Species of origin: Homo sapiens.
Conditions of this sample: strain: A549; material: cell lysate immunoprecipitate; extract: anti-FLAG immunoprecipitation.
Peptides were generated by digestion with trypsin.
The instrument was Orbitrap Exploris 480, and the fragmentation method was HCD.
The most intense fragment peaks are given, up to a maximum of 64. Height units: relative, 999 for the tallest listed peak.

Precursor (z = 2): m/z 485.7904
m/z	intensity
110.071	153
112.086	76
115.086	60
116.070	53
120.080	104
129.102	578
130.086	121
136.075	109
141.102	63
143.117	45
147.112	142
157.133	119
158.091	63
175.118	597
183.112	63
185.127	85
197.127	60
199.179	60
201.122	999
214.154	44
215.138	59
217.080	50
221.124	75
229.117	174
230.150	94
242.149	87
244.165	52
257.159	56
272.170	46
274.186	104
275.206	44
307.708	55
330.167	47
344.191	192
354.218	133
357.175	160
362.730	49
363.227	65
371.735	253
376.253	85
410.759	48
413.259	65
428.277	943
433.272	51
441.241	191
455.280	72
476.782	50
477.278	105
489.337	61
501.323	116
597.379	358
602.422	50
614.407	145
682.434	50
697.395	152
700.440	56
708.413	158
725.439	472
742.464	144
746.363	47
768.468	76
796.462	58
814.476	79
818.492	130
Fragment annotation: y1 = 175.118, y2 = 274.186, y4 = 501.323, y5 = 614.407, y5++ = 307.708, y6 = 742.464, y6++ = 371.735, b2 = 229.117, b3 = 357.175, b6 = 697.395, b7 = 796.462, y1-NH3 = 158.091, y2-NH3 = 257.159, y3-NH3 = 413.259, y5-NH3 = 597.379, y6-NH3 = 725.439, y6-NH3++ = 363.227, a2 = 201.122, a7 = 768.468, parent-H2O++ = 476.782, parent-NH3++ = 477.278, int(LA-CO) = 157.133, int(LA) = 185.127, int(QL-CO) = 214.154, int(QL) = 242.149, imm(R-NH3) = 112.086
Sequences that fit:
#1 EVQLARVR (prob. 70%)
#2 EVLQARVR (prob. 5%)
#3 anything else (prob. 25%)
The peaks leave doubt about the order of one residue pair.
Precursor neutral mass: 969.566 Da